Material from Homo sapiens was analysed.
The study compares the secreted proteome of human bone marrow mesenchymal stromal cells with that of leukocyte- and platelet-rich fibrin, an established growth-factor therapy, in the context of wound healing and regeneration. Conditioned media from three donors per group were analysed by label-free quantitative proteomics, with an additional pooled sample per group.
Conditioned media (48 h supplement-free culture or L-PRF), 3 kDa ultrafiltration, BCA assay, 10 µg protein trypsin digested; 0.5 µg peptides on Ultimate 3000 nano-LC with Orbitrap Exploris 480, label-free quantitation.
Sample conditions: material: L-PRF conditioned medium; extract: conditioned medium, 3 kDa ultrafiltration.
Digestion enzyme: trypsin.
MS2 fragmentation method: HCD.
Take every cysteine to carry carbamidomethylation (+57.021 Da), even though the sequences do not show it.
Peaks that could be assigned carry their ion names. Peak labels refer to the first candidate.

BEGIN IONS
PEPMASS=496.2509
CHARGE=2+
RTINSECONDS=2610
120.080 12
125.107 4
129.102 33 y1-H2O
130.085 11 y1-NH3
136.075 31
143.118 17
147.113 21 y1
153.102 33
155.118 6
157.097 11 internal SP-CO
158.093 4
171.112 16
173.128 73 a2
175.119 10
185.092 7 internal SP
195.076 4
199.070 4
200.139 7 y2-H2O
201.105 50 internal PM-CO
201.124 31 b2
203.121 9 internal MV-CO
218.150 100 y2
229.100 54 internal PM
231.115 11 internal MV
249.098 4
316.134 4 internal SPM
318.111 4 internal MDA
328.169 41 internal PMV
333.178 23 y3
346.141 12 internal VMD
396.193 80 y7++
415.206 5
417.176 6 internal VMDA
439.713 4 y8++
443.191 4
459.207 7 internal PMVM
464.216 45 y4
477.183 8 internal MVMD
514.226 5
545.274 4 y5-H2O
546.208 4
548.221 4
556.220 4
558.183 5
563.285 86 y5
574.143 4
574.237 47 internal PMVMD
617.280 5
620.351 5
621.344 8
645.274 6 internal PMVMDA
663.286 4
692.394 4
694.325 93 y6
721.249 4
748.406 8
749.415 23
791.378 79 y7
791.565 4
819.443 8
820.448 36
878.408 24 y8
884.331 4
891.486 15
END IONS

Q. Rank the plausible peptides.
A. ISPMVMDAK
Conf.: 0.99